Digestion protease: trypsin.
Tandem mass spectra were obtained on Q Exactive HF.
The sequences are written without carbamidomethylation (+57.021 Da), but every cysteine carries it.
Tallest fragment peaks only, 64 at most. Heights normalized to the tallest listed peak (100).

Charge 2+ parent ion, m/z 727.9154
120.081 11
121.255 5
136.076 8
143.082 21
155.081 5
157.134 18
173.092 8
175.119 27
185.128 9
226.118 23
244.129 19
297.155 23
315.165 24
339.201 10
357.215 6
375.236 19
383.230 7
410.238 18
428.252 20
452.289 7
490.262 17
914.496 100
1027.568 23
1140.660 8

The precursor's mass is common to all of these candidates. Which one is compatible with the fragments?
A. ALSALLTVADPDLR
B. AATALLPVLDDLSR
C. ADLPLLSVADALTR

AATALLPVLDDLSR, labeled B.

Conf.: 99%
Annotation: 175.119 y1, 375.236 y3, 490.262 y4, 914.496 y8, 1027.568 y9, 1140.660 y10, 143.082 b2, 244.129 b3, 315.165 b4, 428.252 b5, 226.118 b3-H2O, 297.155 b4-H2O, 410.238 b5-H2O, 155.081 int AT-H2O, 157.134 int AL-CO, 173.092 int AT, 185.128 int AL, 357.215 int ATAL